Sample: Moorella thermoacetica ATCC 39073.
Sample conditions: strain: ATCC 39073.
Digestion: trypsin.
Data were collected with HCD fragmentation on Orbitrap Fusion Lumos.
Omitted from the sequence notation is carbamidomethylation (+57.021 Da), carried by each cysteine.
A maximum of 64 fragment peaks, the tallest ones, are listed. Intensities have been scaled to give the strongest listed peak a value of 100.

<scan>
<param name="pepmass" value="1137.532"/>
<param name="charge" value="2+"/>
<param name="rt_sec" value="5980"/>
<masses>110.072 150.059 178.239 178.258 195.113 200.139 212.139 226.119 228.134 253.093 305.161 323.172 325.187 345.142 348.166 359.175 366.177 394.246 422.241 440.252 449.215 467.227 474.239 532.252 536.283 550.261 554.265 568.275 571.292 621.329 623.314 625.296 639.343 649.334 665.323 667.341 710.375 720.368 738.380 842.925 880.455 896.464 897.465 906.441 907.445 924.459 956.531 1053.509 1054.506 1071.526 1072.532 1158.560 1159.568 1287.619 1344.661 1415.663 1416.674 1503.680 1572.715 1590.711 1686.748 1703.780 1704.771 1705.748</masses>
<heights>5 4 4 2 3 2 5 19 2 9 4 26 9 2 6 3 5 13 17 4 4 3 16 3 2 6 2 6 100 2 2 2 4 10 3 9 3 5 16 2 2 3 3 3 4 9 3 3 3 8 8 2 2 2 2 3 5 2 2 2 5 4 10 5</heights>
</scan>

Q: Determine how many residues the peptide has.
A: Residues: 20.

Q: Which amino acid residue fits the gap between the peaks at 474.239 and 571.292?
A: Observed 97.053, residue mass 97.053, matched to proline (P).

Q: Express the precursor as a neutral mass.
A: 2273.049 Da. Working: subtract the proton mass 1.00728 from the m/z, then multiply by 2.

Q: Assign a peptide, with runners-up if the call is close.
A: HDLTTVAWFSQESSNPPQVM (secure, 99%)

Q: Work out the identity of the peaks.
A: 110.072 H immonium; 150.059 y1; 195.113 int. PP; 200.139 int. QV-CO; 226.119 int. PQ; 228.134 int. QV; 253.093 b2; 323.172 int. PPQ; 325.187 int. PQV; 345.142 int. SQE; 348.166 b3-H2O; 359.175 y3-H2O; 366.177 b3; 422.241 int. PPQV; 449.215 b4-H2O; 467.227 b4; 474.239 y4; 550.261 b5-H2O; 554.265 y5-NH3; 568.275 b5; 571.292 y5; 639.343 a6; 649.334 b6-H2O; 667.341 b6; 720.368 b7-H2O; 738.380 b7; 896.464 a8; 897.465 a8 M+1; 906.441 b8-H2O; 924.459 b8; 1053.509 b9-H2O; 1054.506 b9-H2O M+1; 1071.526 b9; 1072.532 b9 M+1; 1158.560 b10; 1159.568 b10 M+1; 1415.663 b12; 1686.748 b15-NH3; 1703.780 b15

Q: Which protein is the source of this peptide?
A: Flavin reductase-like, FMN-binding protein (Moth_2205, Q2RGE5), residues 28 to 47; the same sequence is also encoded elsewhere (other genes: 1).